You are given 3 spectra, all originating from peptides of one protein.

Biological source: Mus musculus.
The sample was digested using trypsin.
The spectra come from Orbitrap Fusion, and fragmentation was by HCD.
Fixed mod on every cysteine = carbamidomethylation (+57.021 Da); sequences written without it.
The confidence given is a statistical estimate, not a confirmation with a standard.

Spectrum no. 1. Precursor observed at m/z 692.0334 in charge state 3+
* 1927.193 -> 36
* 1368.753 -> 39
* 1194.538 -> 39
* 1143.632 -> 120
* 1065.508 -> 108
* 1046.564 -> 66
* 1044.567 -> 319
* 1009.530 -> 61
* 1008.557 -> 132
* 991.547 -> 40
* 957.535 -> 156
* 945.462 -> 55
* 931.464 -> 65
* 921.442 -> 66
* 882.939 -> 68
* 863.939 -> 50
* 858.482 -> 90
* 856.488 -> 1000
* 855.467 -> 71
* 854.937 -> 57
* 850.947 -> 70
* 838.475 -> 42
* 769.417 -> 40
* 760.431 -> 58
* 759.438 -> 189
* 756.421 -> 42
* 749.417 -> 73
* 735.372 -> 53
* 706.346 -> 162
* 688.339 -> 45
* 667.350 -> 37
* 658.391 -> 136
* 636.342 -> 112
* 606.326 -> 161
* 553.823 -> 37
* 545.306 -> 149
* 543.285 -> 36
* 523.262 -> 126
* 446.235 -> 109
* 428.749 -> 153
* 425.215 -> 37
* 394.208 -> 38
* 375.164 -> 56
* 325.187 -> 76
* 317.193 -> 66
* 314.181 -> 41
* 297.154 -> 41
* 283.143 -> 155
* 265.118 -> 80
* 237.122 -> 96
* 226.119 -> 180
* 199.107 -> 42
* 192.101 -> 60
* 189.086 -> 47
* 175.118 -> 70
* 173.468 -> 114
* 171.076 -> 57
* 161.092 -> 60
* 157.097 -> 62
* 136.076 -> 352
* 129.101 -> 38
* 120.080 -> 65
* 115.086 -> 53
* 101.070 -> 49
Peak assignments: 175.118 (y1 +R), 317.193 (y3 +AA), 446.235 (y4 +E), 545.306 (y5 +V), 658.391 (y6 +L), 759.438 (y7 +T), 856.488 (y8 +P), 428.749 (y8^2+), 957.535 (y9 +T), 1044.567 (y10 +S), 1143.632 (y11 +V), 636.342 (y12^2+ +Q), 1368.753 (y13 +P), 265.118 (b2 +YT), 706.346 (b5 +QK(gg)A), 931.464 (b7 +PQ), 838.475 (y8-18), 375.164 (b3-18), 688.339 (b5-18), 237.122 (a2), 161.092 (int(ST-28)), 171.076 (int(ST-18)), 189.086 (int(ST)), 199.107 (int(TP)), 226.119 (int(PQ)), 297.154 (int(APQ)), 314.181 (int(K(gg)A)), 325.187 (int(PQV)), 543.285 (int(TQK(gg)A)), 101.070 (imm Q), 136.076 (imm Y)
Call: YTQK(gg)APQVSTPTLVEAAR
Certainty: 99%

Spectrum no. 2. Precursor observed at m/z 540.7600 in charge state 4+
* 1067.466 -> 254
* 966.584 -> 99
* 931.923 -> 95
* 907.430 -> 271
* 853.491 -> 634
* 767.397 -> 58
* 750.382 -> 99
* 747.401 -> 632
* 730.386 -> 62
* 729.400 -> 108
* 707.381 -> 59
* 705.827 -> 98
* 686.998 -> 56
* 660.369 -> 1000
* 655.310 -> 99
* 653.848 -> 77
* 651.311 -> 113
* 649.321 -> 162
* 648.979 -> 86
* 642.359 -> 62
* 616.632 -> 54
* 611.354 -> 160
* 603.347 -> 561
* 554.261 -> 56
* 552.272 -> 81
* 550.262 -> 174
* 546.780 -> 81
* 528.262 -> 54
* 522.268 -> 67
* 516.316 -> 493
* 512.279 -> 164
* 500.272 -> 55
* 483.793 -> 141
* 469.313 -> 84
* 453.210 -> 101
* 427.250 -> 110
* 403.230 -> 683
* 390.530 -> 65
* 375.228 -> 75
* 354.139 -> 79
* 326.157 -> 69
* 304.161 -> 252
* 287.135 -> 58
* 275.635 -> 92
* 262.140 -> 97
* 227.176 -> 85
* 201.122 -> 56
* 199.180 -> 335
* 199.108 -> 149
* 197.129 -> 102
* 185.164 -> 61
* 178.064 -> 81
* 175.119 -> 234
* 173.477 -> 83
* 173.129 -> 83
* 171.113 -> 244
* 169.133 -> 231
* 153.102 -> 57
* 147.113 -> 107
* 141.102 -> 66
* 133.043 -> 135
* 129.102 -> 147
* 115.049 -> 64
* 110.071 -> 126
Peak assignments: 175.119 (y1 +R), 304.161 (y2 +E), 403.230 (y3 +V), 516.316 (y4 +L), 603.347 (y5 +S), 660.369 (y6 +G), 747.401 (y7 +S), 907.430 (y8 +C), 1067.466 (y9 +C), 655.310 (y10^2+ +K(gg)), 705.827 (y11^2+ +T), 931.923 (y15^2+), 686.998 (y17^3+ +PV), 199.108 (b2 +TP), 651.311 (b6), 326.157 (b6^2+), 750.382 (b7 +V), 287.135 (y2-17), 642.359 (y6-18), 171.113 (a2), 169.133 (int(PV-28)), 173.129 (int(VT-28)), 197.129 (int(PV)), 201.122 (int(VT)), 354.139 (int(SEH)), 453.210 (int(VSEH)), 550.262 (int(PVSEH)), 110.071 (imm H), 133.043 (imm C(cam))
Call: TPVSEHVTK(gg)CCSGSLVER
Certainty: 99%

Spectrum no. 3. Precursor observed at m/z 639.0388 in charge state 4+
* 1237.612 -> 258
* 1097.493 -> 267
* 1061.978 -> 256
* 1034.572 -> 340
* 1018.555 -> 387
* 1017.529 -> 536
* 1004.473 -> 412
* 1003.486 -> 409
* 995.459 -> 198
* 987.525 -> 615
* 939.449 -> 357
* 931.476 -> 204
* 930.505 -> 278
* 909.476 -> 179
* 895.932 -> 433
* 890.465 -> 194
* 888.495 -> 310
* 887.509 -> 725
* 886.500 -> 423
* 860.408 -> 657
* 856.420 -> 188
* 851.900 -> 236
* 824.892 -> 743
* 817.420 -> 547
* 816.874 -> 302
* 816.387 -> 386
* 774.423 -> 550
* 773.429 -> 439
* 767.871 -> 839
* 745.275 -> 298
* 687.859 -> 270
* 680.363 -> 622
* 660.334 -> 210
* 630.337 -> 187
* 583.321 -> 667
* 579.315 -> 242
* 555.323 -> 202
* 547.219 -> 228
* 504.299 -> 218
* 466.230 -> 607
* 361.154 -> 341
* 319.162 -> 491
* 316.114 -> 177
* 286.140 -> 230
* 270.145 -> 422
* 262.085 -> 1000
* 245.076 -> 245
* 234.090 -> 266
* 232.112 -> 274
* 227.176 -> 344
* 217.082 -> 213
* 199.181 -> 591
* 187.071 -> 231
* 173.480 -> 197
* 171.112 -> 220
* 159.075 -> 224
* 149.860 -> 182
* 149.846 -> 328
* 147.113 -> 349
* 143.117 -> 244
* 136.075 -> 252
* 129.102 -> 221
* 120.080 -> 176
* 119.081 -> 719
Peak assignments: 147.113 (y1 +K), 319.162 (y3 +GD), 466.230 (y4 +F), 579.315 (y5 +L), 680.363 (y6 +T), 817.420 (y7 +H), 930.505 (y8 +L), 1017.529 (y9 +S), 630.337 (y10^2+ +K(gg)), 687.859 (y11^2+ +D), 767.871 (y12^2+ +C), 824.892 (y13^2+ +N), 860.408 (y14^2+ +A), 895.932 (y15^2+ +A), 939.449 (y16^2+ +S), 262.085 (b2 +TC), 361.154 (b3 +V), 547.219 (b5 +AD), 129.102 (y1-18), 816.387 (y13-17^2+), 851.900 (y14-17^2+), 995.459 (y17-17^2+), 745.275 (b7-18), 234.090 (a2), 143.117 (int(VA-28)), 159.075 (int(SA)), 171.112 (int(VA)), 187.071 (int(AD)), 217.082 (int(ES)), 245.076 (int(DE)), 286.140 (int(VAD)), 316.114 (int(ADE)), 120.080 (imm F)
Call: TCVADESAANCDK(gg)SLHTLFGDK
Certainty: 99%

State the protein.
Albumin (Alb, P07724).

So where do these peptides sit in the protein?
TCVADESAANCDKSLHTLFGDK (76-97), YTQKAPQVSTPTLVEAAR (435-452), TPVSEHVTKCCSGSLVER (491-508).

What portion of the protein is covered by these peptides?
Of the 608 residues in the protein, the peptides cover 58, or 10%.